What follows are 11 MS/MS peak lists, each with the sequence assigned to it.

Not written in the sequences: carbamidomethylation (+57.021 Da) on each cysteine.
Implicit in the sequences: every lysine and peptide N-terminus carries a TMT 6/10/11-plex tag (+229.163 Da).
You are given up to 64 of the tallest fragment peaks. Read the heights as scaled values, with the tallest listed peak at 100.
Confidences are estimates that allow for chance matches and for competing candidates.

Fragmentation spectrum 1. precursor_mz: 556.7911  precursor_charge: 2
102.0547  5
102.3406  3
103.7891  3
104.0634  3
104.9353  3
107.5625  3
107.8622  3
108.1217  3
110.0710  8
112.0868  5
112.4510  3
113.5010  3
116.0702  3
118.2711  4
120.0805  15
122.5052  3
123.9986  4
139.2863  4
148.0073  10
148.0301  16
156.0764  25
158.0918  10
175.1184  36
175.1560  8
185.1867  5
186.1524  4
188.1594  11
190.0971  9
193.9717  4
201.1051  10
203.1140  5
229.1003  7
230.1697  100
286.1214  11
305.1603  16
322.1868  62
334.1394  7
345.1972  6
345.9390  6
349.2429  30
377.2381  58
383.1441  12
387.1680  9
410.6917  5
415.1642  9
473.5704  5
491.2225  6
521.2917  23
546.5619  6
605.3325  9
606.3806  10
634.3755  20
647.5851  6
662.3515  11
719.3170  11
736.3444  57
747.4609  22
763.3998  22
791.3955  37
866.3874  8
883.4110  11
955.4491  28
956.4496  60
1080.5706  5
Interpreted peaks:
m/z 230.1697: cleaved tag
m/z 322.1868: y2
m/z 377.2381: b1
m/z 736.3444: y6
m/z 791.3955: b5
m/z 175.1184: y1
m/z 349.2429: a1
m/z 763.3998: a5
m/z 305.1603: y2-NH3
m/z 120.0805: imm F
m/z 719.3170: y6-NH3
m/z 286.1214: int. PMG
m/z 662.3515: b4
m/z 158.0918: y1-NH3
m/z 415.1642: int. PMGE
m/z 605.3325: b3
m/z 334.1394: int. GEF
m/z 491.2225: y4-NH3
m/z 102.0547: imm E
m/z 112.0868: imm R-NH3
Assignment: FPMGEFR
Match probability: 0.90

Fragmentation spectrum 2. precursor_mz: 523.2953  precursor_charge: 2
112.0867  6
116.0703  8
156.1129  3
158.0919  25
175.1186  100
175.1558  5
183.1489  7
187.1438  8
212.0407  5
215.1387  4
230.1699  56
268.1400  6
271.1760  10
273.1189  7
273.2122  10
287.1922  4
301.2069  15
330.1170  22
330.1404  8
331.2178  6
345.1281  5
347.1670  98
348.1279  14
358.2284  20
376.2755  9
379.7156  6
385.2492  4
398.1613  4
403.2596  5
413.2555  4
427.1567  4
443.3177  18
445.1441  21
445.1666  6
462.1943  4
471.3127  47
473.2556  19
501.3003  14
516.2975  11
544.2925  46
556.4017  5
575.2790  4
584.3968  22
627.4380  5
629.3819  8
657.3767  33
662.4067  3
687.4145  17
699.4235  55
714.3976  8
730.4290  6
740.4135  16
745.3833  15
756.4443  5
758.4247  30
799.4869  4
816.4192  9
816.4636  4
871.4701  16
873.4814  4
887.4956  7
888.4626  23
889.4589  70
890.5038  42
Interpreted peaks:
m/z 175.1186: y1
m/z 347.1670: y3
m/z 230.1699: cleaved tag
m/z 699.4235: b5
m/z 471.3127: b3
m/z 158.0919: y1-NH3
m/z 584.3968: b4
m/z 358.2284: b2
m/z 443.3177: a3
m/z 871.4701: b7
m/z 745.3833: y7
m/z 301.2069: b1
m/z 273.2122: a1
m/z 330.1404: y3-NH3
m/z 273.1189: y2-NH3
m/z 112.0867: imm R-NH3
m/z 445.1666: y4-NH3
m/z 756.4443: b6
m/z 556.4017: a4
m/z 462.1943: y4
m/z 575.2790: y5
Assignment: AGLLDGDR
Match probability: 0.99

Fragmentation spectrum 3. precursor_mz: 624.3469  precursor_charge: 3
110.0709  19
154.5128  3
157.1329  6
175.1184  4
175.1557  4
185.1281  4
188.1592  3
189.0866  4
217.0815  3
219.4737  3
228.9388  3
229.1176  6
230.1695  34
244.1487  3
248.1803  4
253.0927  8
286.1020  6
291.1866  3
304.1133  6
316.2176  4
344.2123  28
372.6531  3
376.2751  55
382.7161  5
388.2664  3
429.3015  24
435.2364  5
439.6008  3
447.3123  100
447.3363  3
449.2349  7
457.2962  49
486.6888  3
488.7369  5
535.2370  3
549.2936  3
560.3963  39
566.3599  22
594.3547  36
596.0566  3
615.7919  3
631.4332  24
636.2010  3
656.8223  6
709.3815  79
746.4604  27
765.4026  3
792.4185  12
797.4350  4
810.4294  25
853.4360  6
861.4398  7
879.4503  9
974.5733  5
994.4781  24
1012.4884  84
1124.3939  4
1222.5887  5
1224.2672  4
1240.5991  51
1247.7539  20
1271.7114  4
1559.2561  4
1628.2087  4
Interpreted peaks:
m/z 447.3123: y2
m/z 1012.4884: b7
m/z 709.3815: b4
m/z 376.2751: y1
m/z 1240.5991: b9
m/z 457.2962: b2
m/z 560.3963: y3
m/z 594.3547: b3
m/z 230.1695: cleaved tag
m/z 344.2123: b1
m/z 746.4604: y5
m/z 810.4294: b5
m/z 631.4332: y4
m/z 994.4781: b7-H2O
m/z 429.3015: a2
m/z 566.3599: a3
m/z 110.0709: imm H
m/z 792.4185: b5-H2O
m/z 879.4503: b6-H2O
m/z 253.0927: int. HD
m/z 449.2349: b6++
m/z 229.1176: int. DL
m/z 304.1133: int. DTS
m/z 157.1329: int. AI-CO
m/z 286.1020: int. DTS-H2O
m/z 1222.5887: b9-H2O
m/z 974.5733: y7
m/z 316.2176: y4++
m/z 189.0866: int. TS
m/z 185.1281: int. AI
m/z 217.0815: int. DT
Assignment: NIHDTSDLDAIAK
Match probability: 0.99

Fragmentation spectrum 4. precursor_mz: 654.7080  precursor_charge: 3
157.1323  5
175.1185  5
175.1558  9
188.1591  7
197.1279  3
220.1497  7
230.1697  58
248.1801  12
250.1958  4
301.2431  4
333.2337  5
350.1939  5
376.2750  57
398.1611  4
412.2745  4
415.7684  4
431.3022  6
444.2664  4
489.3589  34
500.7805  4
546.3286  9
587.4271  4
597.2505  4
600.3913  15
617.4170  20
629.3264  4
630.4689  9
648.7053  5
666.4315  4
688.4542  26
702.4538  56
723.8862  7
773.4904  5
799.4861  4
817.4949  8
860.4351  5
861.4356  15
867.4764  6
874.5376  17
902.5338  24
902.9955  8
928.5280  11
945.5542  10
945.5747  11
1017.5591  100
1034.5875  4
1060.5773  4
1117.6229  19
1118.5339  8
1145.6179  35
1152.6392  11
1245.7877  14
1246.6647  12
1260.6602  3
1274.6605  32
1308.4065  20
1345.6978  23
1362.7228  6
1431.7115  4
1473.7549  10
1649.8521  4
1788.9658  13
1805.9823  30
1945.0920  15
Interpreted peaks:
m/z 1017.5591: b5
m/z 230.1697: cleaved tag
m/z 376.2750: y1
m/z 702.4538: b2
m/z 1145.6179: b6
m/z 489.3589: y2
m/z 1274.6605: b7
m/z 688.4542: y4
m/z 902.5338: b4
m/z 1345.6978: b8
m/z 617.4170: y3
m/z 1117.6229: a6
m/z 874.5376: a4
m/z 600.3913: y3-NH3
m/z 1246.6647: a7
m/z 928.5280: y6-NH3
m/z 945.5542: y6
m/z 1473.7549: b9
m/z 817.4949: y5
m/z 773.4904: b3
m/z 648.7053: prec-H2O+++
m/z 587.4271: b1
m/z 1060.5773: y7
m/z 629.3264: b7-NH3++
m/z 799.4861: y5-H2O
m/z 1260.6602: y9
Assignment: KDAEDQEAQLK
Match probability: 0.99

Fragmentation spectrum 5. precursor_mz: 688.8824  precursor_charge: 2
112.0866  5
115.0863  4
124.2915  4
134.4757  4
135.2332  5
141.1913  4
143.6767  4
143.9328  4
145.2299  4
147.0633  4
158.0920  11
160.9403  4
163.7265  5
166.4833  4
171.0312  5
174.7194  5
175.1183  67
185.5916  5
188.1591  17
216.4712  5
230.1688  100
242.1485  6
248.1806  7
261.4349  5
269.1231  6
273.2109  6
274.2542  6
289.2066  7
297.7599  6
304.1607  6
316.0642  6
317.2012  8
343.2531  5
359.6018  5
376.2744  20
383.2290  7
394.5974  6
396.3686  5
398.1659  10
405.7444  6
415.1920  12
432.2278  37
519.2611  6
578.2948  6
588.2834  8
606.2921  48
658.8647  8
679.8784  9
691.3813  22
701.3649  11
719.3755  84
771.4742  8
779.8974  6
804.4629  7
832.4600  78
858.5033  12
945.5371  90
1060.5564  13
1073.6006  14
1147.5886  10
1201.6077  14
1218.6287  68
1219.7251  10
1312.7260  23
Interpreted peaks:
m/z 230.1688: cleaved tag
m/z 945.5371: b7
m/z 719.3755: b5
m/z 832.4600: b6
m/z 175.1183: y1
m/z 606.2921: b4
m/z 432.2278: b2
m/z 691.3813: a5
m/z 1073.6006: b8
m/z 1060.5564: y9
m/z 415.1920: y3-NH3
m/z 858.5033: y7
m/z 158.0920: y1-NH3
m/z 701.3649: b5-H2O
m/z 679.8784: prec-H2O++
m/z 771.4742: y6
m/z 588.2834: b4-H2O
m/z 317.2012: b1
m/z 289.2066: a1
m/z 804.4629: a6
m/z 578.2948: a4
m/z 519.2611: b3
m/z 304.1607: y2
m/z 242.1485: int. LQ
m/z 112.0866: imm R-NH3
Assignment: SDSSIILQER
Match probability: 0.99

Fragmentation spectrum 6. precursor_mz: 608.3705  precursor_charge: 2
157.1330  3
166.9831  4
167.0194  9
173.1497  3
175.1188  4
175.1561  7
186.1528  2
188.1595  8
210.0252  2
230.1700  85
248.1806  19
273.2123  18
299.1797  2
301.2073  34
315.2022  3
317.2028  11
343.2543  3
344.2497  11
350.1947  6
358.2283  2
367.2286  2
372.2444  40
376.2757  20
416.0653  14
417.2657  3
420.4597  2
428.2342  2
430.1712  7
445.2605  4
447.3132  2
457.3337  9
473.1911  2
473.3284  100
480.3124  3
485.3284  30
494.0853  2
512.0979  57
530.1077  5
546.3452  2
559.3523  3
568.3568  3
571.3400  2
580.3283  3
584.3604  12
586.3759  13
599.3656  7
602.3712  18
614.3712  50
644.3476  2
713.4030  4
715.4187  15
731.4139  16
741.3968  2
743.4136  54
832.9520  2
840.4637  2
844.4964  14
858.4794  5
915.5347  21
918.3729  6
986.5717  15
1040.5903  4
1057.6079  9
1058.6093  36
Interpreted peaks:
m/z 473.3284: y2
m/z 230.1700: cleaved tag
m/z 743.4136: b5
m/z 614.3712: b4
m/z 372.2444: b2
m/z 301.2073: b1
m/z 485.3284: b3
m/z 915.5347: y6
m/z 376.2757: y1
m/z 602.3712: y3
m/z 273.2123: a1
m/z 731.4139: y4
m/z 715.4187: a5
m/z 844.4964: y5
m/z 586.3759: a4
m/z 584.3604: y3-H2O
m/z 344.2497: a2
m/z 457.3337: a3
m/z 599.3656: prec-H2O++
m/z 713.4030: y4-H2O
m/z 840.4637: b6
Assignment: AALEEPK
Match probability: 0.99

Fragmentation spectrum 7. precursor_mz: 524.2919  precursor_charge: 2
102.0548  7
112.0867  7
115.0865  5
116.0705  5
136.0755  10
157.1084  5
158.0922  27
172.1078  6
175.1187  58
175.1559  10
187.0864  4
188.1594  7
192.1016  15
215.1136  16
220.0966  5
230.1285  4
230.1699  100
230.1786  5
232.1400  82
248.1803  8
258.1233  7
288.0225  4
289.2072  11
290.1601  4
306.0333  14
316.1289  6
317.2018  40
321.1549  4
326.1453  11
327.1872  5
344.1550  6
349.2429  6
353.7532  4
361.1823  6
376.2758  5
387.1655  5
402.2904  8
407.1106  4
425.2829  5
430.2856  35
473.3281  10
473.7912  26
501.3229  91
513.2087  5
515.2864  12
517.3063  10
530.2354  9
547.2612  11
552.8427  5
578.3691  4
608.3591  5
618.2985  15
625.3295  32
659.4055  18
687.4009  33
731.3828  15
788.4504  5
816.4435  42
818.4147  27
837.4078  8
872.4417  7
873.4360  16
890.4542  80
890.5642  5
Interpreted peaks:
m/z 230.1699: cleaved tag
m/z 501.3229: b3
m/z 232.1400: y2
m/z 175.1187: y1
m/z 816.4435: b5
m/z 317.2018: b1
m/z 430.2856: b2
m/z 687.4009: b4
m/z 158.0922: y1-NH3
m/z 659.4055: a4
m/z 215.1136: y2-NH3
m/z 618.2985: y5
m/z 731.3828: y6
m/z 515.2864: prec-H2O++
m/z 289.2072: a1
m/z 547.2612: y4
m/z 473.3281: a3
m/z 530.2354: y4-NH3
m/z 402.2904: a2
m/z 112.0867: imm R-NH3
m/z 258.1233: int. AW
m/z 102.0548: imm E
m/z 344.1550: y3-NH3
m/z 361.1823: y3
m/z 316.1289: int. WE
m/z 387.1655: int. AWE
m/z 788.4504: a5
m/z 157.1084: y1-H2O
m/z 230.1285: int. AW-CO
Assignment: SLAWEGR
Match probability: 0.99

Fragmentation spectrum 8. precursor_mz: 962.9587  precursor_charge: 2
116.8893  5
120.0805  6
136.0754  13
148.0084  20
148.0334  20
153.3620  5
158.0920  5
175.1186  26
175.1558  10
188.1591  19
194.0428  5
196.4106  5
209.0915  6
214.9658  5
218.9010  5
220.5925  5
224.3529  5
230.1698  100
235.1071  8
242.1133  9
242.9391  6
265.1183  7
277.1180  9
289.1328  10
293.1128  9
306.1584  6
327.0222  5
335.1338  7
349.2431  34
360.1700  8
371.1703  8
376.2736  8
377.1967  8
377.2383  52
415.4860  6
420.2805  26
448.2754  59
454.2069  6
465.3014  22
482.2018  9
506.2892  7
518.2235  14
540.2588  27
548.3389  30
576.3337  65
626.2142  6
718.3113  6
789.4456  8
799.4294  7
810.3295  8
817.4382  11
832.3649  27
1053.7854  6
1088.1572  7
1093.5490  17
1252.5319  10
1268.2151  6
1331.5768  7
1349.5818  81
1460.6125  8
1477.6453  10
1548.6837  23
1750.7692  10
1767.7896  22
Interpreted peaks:
m/z 230.1698: cleaved tag
m/z 1349.5818: y11
m/z 576.3337: b3
m/z 448.2754: b2
m/z 377.2383: b1
m/z 349.2431: a1
m/z 548.3389: a3
m/z 540.2588: y4
m/z 832.3649: y6
m/z 175.1186: y1
m/z 420.2805: a2
m/z 1548.6837: y13
m/z 1093.5490: b8
m/z 518.2235: int. PGSFE
m/z 136.0754: imm Y
m/z 817.4382: b6
m/z 289.1328: y2-NH3
m/z 1252.5319: y10
m/z 1477.6453: y12
m/z 277.1180: int. FE
m/z 293.1128: int. EY
m/z 242.1133: int. PGS
m/z 377.1967: y3
m/z 360.1700: y3-NH3
m/z 1460.6125: y12-NH3
m/z 789.4456: a6
m/z 235.1071: int. SF
m/z 265.1183: int. EY-CO
m/z 799.4294: b6-H2O
m/z 1331.5768: y11-H2O
m/z 120.0805: imm F
m/z 306.1584: y2
m/z 158.0920: y1-NH3
Assignment: FAQPGSFEYEYAMR
Match probability: 0.99

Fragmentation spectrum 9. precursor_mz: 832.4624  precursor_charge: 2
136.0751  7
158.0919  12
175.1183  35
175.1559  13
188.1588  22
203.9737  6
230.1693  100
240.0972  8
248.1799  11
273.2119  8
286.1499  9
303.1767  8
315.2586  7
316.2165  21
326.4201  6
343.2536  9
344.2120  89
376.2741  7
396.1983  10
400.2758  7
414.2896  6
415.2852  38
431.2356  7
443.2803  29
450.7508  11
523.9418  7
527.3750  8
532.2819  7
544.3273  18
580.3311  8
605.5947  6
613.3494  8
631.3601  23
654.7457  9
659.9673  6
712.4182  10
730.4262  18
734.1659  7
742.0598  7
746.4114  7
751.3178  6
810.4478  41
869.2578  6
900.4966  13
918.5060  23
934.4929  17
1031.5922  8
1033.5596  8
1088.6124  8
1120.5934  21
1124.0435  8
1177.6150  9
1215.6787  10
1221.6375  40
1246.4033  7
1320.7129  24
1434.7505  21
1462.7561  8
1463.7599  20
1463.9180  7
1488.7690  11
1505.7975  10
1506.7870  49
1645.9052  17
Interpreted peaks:
m/z 230.1693: cleaved tag
m/z 344.2120: b1
m/z 1221.6375: y11
m/z 415.2852: a2
m/z 175.1183: y1
m/z 443.2803: b2
m/z 1320.7129: y12
m/z 631.3601: b4
m/z 918.5060: b7
m/z 316.2165: a1
m/z 1120.5934: y10
m/z 730.4262: b5
m/z 544.3273: b3
m/z 934.4929: y8
m/z 900.4966: b7-H2O
m/z 158.0919: y1-NH3
m/z 712.4182: b5-H2O
m/z 1215.6787: b10-H2O
m/z 286.1499: y2-NH3
m/z 303.1767: y2
m/z 613.3494: b4-H2O
m/z 1033.5596: y9
m/z 1031.5922: b8
m/z 746.4114: y6
m/z 431.2356: y3
m/z 532.2819: y4
Assignment: NVTSVTSLTTQQR
Match probability: 0.99

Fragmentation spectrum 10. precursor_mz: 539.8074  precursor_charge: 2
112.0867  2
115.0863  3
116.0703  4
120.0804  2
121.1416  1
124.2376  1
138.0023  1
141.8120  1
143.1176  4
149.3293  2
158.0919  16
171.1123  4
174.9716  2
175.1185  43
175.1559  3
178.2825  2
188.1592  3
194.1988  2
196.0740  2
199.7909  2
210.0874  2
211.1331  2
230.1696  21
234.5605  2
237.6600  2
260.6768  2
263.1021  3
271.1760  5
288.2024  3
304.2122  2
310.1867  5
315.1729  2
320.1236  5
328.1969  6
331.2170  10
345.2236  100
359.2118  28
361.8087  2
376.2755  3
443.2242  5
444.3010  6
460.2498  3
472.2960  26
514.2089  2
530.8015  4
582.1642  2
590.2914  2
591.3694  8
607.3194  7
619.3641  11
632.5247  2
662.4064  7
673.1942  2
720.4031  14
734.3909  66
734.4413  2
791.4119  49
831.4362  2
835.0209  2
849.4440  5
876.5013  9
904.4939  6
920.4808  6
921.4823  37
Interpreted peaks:
m/z 345.2236: y3
m/z 734.3909: b4
m/z 791.4119: b5
m/z 175.1185: y1
m/z 359.2118: b1
m/z 472.2960: b2
m/z 230.1696: cleaved tag
m/z 158.0919: y1-NH3
m/z 720.4031: y6
m/z 619.3641: b3
m/z 331.2170: a1
m/z 876.5013: a6
m/z 591.3694: a3
m/z 607.3194: y5
m/z 328.1969: y3-NH3
m/z 904.4939: b6
m/z 444.3010: a2
m/z 320.1236: int. FDG
m/z 271.1760: y2-NH3
m/z 443.2242: y4-NH3
m/z 143.1176: int. GL-CO
m/z 171.1123: int. GL
m/z 530.8015: prec-H2O++
m/z 460.2498: y4
m/z 263.1021: int. FD
m/z 288.2024: y2
m/z 112.0867: imm R-NH3
m/z 590.2914: y5-NH3
m/z 120.0804: imm F
Assignment: ELFDGLR
Match probability: 0.99

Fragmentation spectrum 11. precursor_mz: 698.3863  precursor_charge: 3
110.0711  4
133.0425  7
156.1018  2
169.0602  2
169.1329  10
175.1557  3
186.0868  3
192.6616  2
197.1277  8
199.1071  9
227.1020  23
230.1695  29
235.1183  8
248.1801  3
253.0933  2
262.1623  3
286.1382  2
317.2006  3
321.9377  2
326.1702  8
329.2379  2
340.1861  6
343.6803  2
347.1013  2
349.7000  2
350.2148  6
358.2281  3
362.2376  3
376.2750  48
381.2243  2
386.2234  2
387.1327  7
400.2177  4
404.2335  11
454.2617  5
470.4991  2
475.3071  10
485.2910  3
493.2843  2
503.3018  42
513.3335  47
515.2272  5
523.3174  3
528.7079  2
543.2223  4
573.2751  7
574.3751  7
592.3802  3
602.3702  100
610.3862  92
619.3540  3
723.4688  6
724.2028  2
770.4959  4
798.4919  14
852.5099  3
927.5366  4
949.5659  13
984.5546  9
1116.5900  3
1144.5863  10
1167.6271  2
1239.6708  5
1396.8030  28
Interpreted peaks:
m/z 602.3702: b4
m/z 610.3862: y3
m/z 376.2750: y1
m/z 513.3335: y2
m/z 503.3018: b3
m/z 230.1695: cleaved tag
m/z 227.1020: int. PE
m/z 798.4919: b6
m/z 949.5659: y6
m/z 404.2335: b2
m/z 1144.5863: b9
m/z 169.1329: int. VP-CO
m/z 475.3071: a3
m/z 984.5546: b8
m/z 199.1071: int. PE-CO
m/z 197.1277: int. VP
m/z 326.1702: int. PVE
m/z 235.1183: int. PH
m/z 574.3751: a4
m/z 133.0425: imm C(cam)
m/z 387.1327: int. CPE
m/z 340.1861: int. PEL
m/z 723.4688: y4
m/z 770.4959: a6
m/z 927.5366: b7
m/z 110.0711: imm H
m/z 543.2223: int. PVEGC
m/z 317.2006: b1
m/z 1116.5900: a9
m/z 362.2376: y4++
m/z 485.2910: b3-H2O
m/z 592.3802: y3-H2O
m/z 852.5099: y5
m/z 347.1013: int. EGC
m/z 386.2234: b2-H2O
m/z 286.1382: int. VEG
Assignment: SSVVPVEGCPELPHK
Match probability: 0.99

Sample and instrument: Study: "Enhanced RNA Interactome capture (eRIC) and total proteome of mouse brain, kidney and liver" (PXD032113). The specimen is from Mus musculus. Ex vivo enhanced RNA interactome capture (eRIC) was used to define the RNA-bound proteomes of mouse brain, kidney and liver, comparing UV-crosslinked organ cryosections with non-crosslinked controls and with the total proteome input. Proteolytic enzyme: trypsin. MS/MS acquired on Orbitrap Fusion Lumos.